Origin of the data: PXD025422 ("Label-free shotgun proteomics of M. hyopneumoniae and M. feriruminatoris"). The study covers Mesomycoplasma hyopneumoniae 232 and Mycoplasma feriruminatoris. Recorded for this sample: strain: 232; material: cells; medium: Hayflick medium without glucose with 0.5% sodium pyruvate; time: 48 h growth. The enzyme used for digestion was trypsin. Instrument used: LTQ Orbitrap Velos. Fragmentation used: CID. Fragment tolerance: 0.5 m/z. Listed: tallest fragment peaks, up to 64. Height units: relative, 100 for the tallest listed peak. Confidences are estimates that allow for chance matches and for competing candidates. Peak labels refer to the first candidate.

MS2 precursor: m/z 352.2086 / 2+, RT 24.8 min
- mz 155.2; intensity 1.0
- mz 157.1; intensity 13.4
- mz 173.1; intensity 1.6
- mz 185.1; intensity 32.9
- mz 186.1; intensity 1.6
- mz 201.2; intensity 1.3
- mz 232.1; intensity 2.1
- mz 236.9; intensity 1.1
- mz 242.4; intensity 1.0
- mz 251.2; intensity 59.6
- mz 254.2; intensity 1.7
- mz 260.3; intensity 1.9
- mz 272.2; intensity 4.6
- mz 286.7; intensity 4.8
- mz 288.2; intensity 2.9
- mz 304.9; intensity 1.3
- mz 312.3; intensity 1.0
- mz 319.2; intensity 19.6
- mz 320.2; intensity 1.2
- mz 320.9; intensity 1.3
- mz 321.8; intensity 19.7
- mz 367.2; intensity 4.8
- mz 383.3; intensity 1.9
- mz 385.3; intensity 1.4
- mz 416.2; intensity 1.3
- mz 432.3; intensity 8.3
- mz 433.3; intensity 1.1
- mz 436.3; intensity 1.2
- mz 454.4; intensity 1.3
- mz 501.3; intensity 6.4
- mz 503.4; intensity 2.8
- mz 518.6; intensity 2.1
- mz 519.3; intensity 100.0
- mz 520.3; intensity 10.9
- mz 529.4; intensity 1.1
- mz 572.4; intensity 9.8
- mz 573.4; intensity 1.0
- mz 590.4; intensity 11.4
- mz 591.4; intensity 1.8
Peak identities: 232.1: y2 +GR | 319.2: y3 +S | 432.3: y4 +I | 519.3: y5 +S | 590.4: y6 +A | 185.1: b2 +IA | 272.2: b3 +S | 251.2: y5-18^2 | 572.4: y6-18 | 286.7: y6-18^2 | 367.2: b4-18 | 157.1: a2 or y1-18 | 433.3: y4 iso1 | 520.3: y5 iso1 | 573.4: y6-18 iso1 | 591.4: y6 iso1
Peptide call: IASISGR, 0.99
PTMs: none | Elemental formula: C29H54N10O10 | Mass error: +0.3 ppm | Bond coverage: 5 of 6 | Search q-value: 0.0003 | Species: Mesomycoplasma hyopneumoniae | Order not shown by the fragments: G6-R7